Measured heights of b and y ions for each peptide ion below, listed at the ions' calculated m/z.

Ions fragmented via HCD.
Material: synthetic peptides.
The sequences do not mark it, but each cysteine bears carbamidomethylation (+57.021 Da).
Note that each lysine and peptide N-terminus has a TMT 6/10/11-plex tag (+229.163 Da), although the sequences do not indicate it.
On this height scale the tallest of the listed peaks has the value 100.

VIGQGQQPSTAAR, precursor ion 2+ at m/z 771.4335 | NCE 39
175.119	36	y1
246.156	4	y2
317.193	7	y3
329.239	100	b1
418.241	6	y4
442.323	37	b2
499.344	16	b3
505.273	2	y5
602.326	32	y6
627.403	23	b4
684.424	12	b5
730.384	9	y7
812.483	25	b6
858.443	5	y8
915.464	21	y9
940.541	34	b7
1043.523	8	y10
1100.544	46	y11
1124.626	2	b9
1213.628	49	y12
1225.674	2	b10
1296.711	2	b11
1367.748	8	b12

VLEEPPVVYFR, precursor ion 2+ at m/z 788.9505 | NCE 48
175.119	66	y1
322.187	15	y2
329.239	87	b1
439.250	1	y7++
442.323	47	b2
485.251	10	y3
571.365	61	b3
584.319	9	y4
683.388	4	y5
700.408	100	b4
797.461	12	b5
877.493	45	y7
993.582	3	b7
1006.536	2	y8
1135.578	2	y9
1248.662	3	y10

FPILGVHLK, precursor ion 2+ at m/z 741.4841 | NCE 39
376.276	59	y1
377.239	100	b1
391.758	3	y5++
448.300	9	y6++
474.291	12	b2
489.360	50	y2
497.308	3	b7++
504.842	2	y7++
553.368	20	y8++
587.375	25	b3
626.419	63	y3
700.460	17	b4
725.487	12	y4
757.481	28	b5
782.509	36	y5
856.549	24	b6
895.593	19	y6
993.608	17	b7
1008.677	6	y7
1105.729	62	y8

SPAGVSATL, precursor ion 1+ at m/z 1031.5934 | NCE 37
233.150	5	y2
317.202	100	b1
414.255	4	b2
485.292	33	b3
542.314	88	b4
641.382	39	b5
715.398	8	y8
728.414	34	b6
799.451	13	b7
900.499	6	b8

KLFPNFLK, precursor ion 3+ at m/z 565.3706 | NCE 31
294.218	8	b1++
350.760	23	b2++
376.276	22	y1
424.294	100	b3++
472.820	4	b4++
489.360	20	y2
497.800	4	y6++
529.842	30	b5++
587.428	5	b1
603.376	19	b6++
636.428	19	y3
659.918	8	b7++
700.512	6	b2
750.471	10	y4
847.524	67	y5
994.592	7	y6
1058.676	2	b5
1107.676	3	y7
1205.745	1	b6

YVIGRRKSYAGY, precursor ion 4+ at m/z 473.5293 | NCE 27
182.081	100	y1
239.103	65	y2
325.541	9	b6+++
393.234	30	b1
409.758	9	b5++
429.577	9	y9+++
444.627	17	b7+++
492.302	48	b2
551.672	22	b10+++
570.679	65	b11+++

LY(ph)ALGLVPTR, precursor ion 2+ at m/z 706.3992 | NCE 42
175.119	72	y1
276.167	5	y2
343.254	41	b1
373.219	100	y3
472.288	26	y4
585.372	10	y5
586.284	28	b2
642.393	29	y6
657.321	38	b3
755.477	12	y7
770.405	27	b4
827.427	83	b5
940.511	50	b6
1039.579	14	b7
1069.544	12	y9

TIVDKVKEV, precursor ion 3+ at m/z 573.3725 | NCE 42
118.086	1	y1
331.218	93	b1
444.302	56	b2
508.331	23	b5++
530.860	100	y5++
543.370	31	b3
557.865	17	b6++
588.374	18	y6++
604.387	49	y3
637.908	22	y7++
658.397	86	b4
694.450	24	y8++
703.455	25	y4
1015.655	2	b5
1060.713	3	y5
1114.724	3	b6
1175.740	6	y6
1274.808	3	y7

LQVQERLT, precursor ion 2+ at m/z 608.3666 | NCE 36
120.066	8	y1
233.150	7	y2
343.254	45	b1
389.251	28	y3
471.313	87	b2
492.295	100	b6++
518.293	9	y4
548.837	10	b7++
570.381	76	b3
646.352	13	y5
698.440	61	b4
745.420	19	y6
827.482	46	b5
873.479	37	y7

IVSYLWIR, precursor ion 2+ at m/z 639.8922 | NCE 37
175.119	80	y1
288.203	10	y2
343.254	55	b1
442.323	18	b2
529.355	21	b3
587.366	5	y4
692.418	54	b4
750.430	12	y5
805.502	100	b5
837.462	28	y6
936.530	54	y7
991.581	30	b6
1104.666	11	b7

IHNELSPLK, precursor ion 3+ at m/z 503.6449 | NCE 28
240.660	2	b2++
293.710	52	y3++
297.682	20	b3++
337.226	11	y4++
343.254	2	b1
362.203	100	b4++
376.276	17	y1
418.745	31	b5++
462.261	24	b6++
480.313	7	b2
489.360	9	y2
510.787	2	b7++
586.413	34	y3
594.356	2	b3
673.445	16	y4
723.399	4	b4
786.529	3	y5
836.483	3	b5
923.515	4	b6